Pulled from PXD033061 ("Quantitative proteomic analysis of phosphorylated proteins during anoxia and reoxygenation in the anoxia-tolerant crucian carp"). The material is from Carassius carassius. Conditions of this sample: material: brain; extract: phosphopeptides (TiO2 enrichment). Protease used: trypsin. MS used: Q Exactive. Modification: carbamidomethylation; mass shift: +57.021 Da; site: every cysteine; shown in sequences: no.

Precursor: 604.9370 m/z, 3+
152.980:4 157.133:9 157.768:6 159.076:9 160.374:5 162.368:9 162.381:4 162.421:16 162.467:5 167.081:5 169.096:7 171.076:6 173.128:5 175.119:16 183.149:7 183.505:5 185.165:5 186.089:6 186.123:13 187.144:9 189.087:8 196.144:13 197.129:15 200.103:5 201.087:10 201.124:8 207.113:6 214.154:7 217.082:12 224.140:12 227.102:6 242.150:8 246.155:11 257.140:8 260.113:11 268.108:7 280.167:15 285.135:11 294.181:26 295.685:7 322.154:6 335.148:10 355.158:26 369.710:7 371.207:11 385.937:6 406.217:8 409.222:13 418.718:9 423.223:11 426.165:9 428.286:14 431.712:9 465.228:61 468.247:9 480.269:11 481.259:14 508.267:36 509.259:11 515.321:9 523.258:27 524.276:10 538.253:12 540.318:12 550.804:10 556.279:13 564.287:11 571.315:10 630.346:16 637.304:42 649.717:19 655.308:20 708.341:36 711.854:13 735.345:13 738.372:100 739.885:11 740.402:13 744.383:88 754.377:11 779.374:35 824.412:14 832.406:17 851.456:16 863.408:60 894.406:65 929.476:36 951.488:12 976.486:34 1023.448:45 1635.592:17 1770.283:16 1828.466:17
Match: EQM[+15.9949]ISGKEDAANNYAR
Confidence: fairly high, 90%
PTMs: oxidation on M3
Error: -11.9 ppm
Bonds covered: 9 of 15
Cleavage: one end was not made by the enzyme
Order not fixed by the main ion series: E1-K7
Ion assignments: 894.406: y(8); 1023.448: y(9); 637.304: y(5); 708.341: y(6); 779.374: y(7); 523.258: y(4); 175.119: y(1); 409.222: y(3); 246.155: y(2)